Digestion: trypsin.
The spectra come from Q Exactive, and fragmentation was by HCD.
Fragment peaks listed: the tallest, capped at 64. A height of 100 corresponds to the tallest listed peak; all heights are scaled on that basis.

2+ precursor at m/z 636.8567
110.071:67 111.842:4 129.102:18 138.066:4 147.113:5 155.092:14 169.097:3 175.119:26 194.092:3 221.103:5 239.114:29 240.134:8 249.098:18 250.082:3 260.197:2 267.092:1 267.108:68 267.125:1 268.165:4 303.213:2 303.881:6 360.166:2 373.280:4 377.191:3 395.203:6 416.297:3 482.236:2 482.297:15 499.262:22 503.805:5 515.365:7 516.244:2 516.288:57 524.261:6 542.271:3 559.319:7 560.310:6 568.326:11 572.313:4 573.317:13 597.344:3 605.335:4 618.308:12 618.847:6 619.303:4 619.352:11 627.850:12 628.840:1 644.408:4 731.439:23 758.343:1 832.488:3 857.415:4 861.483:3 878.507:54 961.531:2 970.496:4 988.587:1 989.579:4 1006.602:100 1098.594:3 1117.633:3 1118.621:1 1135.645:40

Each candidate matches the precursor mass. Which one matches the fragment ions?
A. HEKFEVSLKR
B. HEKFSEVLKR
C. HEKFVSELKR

The answer is HEKFSEVLKR, option B.

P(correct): 0.99
Interpreted peaks: 175.12: y1 | 303.21: y2 | 416.30: y3 | 515.37: y4 | 644.41: y5 | 731.44: y6 | 878.51: y7 | 1006.60: y8 | 503.81: y8++ | 1135.65: y9 | 568.33: y9++ | 267.11: b2 | 395.20: b3 | 542.27: b4 | 758.34: b6 | 857.42: b7 | 970.50: b8 | 1098.59: b9 | 861.48: y7-NH3 | 988.59: y8-H2O | 989.58: y8-NH3 | 1117.63: y9-H2O | 1118.62: y9-NH3 | 559.32: y9-H2O++ | 249.10: b2-H2O | 377.19: b3-H2O | 524.26: b4-H2O | 239.11: a2 | 627.85: prec-H2O++ | 110.07: Imm-H